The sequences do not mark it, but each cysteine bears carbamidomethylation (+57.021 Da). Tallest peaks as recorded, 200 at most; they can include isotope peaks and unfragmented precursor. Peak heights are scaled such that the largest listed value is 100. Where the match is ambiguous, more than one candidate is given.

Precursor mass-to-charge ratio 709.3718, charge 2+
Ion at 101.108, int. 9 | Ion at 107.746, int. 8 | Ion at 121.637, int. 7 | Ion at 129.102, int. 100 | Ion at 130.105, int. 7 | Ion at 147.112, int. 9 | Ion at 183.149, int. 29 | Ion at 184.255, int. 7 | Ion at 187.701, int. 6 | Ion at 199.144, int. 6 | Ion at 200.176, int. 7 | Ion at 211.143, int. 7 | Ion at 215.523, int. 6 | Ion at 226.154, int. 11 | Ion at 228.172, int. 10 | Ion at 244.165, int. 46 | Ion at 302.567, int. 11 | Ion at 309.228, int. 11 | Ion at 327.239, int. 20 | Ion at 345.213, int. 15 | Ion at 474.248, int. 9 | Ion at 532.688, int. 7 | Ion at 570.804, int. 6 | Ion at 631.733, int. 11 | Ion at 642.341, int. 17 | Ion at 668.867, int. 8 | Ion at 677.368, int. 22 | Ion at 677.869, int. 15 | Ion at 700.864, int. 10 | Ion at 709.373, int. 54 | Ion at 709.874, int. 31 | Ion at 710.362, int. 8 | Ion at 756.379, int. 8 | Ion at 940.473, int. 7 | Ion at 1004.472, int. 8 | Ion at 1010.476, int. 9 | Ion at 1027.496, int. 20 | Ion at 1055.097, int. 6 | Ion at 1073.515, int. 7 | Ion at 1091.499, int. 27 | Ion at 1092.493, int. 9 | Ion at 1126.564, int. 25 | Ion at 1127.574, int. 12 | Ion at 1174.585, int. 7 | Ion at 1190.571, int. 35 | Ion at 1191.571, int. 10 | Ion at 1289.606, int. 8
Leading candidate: KVVSTM[+15.9949]NPAETPK
Certainty: very strong
Monoisotopic mass: 1416.7283 Da; Error: +0.6 ppm; Cleavages seen: 9 of 12; Protein match: Cholesterol oxidase (ASPBRDRAFT_204420, A0A1L9URA2)
Assigned peaks:
ion	m/z
y1-H2O	129.102
precursor++	709.373
y2	244.165
y11	1190.571
precursor++ M+1	709.874
y10	1091.499
y11-CH4SO	1126.564
precursor-CH4SO++	677.368
b3	327.239
y6	642.341
y3	345.213
precursor-CH4SO++ M+1	677.869
y11-CH4SO M+1	1127.574
b3-H2O	309.228
y2-H2O	226.154
precursor-NH3++	700.864
b2	228.172
y11 M+1	1191.571
y1	147.112
a1	101.108
y4	474.248
y10 M+1	1092.493
y9	1004.472
y7	756.379
y9-CH4SO	940.473
b10	1073.515
b2-NH3	211.143
a2	200.176
y1-H2O M+1	130.105
b11	1174.585
int. VV	199.144

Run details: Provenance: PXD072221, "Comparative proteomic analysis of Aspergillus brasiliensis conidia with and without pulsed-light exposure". Sample species: Aspergillus brasiliensis CBS 101740. Sample details: strain: CBS 101740; material: conidia; treatment: pulsed light; dose: 1.24 J/cm2. Digestion of the proteins employed trypsin. MS/MS acquired on Q Exactive HF.